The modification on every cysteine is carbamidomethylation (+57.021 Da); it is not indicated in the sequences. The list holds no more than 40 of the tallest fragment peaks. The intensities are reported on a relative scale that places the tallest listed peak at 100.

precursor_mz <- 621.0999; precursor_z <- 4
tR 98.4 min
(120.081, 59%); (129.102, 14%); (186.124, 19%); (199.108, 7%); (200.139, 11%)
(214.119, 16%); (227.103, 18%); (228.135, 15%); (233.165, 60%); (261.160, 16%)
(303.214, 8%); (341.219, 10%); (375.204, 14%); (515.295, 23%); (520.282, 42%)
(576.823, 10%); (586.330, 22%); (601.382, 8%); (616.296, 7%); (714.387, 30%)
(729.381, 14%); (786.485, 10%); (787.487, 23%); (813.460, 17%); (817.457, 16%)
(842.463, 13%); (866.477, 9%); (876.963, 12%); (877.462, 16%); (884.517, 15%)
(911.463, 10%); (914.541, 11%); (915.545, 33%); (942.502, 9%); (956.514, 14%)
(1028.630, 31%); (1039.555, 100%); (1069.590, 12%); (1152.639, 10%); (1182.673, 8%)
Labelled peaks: {"303.214": "y2", "515.295": "y4", "586.330": "y5", "714.387": "y6", "813.460": "y7", "942.502": "y8", "1039.555": "y9", "520.282": "y9^2+", "1152.639": "y10", "576.823": "y10^2+", "876.963": "y15^2+", "261.160": "b2", "375.204": "b3", "129.102": "y1-H2O", "233.165": "a2", "199.108": "int(PE-CO)", "200.139": "int(LN-CO)", "227.103": "int(PE)", "228.135": "int(LN)", "341.219": "int(LNL)", "120.081": "imm. F", "877.462": "y15^2+ 13C"}
Call: FLNLIKPVMCILPEVQAPDRK (0.99)
Mass error: +2.3 ppm | Cleavages seen: 11 of 20 | Protein: Preprotein translocase Sec61, putative (TGME49_269980, A0A125YSW4) | Species: Toxoplasma gondii | Neutral mass: 2480.370 Da

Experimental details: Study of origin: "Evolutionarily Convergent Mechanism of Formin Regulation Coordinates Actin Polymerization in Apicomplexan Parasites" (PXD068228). Source species: Toxoplasma gondii ME49. Conditions of this sample: strain: ME49; extract: in-gel tryptic digest. Digested with trypsin. The experiment used Orbitrap Eclipse as its mass spectrometer.